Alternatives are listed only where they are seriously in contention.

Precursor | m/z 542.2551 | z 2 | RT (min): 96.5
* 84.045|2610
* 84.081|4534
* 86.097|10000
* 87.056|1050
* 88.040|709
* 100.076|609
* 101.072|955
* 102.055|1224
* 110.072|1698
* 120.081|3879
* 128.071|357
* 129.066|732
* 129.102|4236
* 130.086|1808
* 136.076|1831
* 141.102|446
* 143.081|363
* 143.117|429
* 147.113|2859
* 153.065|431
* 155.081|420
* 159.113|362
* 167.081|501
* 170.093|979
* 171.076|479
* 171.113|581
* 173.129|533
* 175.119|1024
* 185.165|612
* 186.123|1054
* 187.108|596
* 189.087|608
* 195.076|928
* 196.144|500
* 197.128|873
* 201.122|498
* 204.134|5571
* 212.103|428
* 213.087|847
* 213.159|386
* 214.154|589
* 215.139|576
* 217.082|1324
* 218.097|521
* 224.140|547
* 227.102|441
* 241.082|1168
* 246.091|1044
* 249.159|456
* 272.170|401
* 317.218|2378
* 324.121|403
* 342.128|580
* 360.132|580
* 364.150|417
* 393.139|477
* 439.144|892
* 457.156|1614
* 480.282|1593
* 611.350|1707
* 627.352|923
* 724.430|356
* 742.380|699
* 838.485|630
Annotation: 86.097 -> imm L/I, 204.134 -> y2, 84.081 -> imm K-NH3, 129.102 -> y1-H2O, 120.081 -> imm F, 147.113 -> y1, 84.045 -> a1, 317.218 -> y3, 136.076 -> imm Y, 130.086 -> y1-NH3, 457.156 -> b4, 480.282 -> y4, 217.082 -> internal-TD, 102.055 -> imm E, 241.082 -> b2, 186.123 -> y2-H2O, 101.072 -> imm Q, 627.352 -> y5, 439.144 -> b4-H2O, 213.087 -> a2, 88.040 -> imm D, 742.380 -> y6, 189.087 -> internal-TD-CO, 187.108 -> y2-NH3, 171.113 -> internal-LG, 342.128 -> b3, 143.117 -> internal-LG-CO, 364.150 -> internal-TDF, 324.121 -> b3-H2O
Peptide call: [Gln->pyro-Glu]-QETDFYLGK (very strong)
Formula: C50H70N10O17
Monoisotopic mass: 1082.4920 Da
Error: +3.3 ppm
Intensity explained: 71%
Backbone bonds with an ion: 7 of 8
Protein match: Large ribosomal subunit protein eL33 (RPL35A, H0ZHC7)
Neutral mass: 1082.496 Da

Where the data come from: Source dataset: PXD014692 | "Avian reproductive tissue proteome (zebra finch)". Sample species: Taeniopygia guttata. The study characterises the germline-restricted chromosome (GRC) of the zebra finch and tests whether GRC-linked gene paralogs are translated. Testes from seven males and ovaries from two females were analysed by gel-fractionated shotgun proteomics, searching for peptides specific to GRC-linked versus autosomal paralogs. The sample: run type: fraction series; extract: RIPA buffer protein extract, SDS-PAGE in-gel tryptic digest. The sample was digested using trypsin. Instrument: Q Exactive; fragmentation: HCD.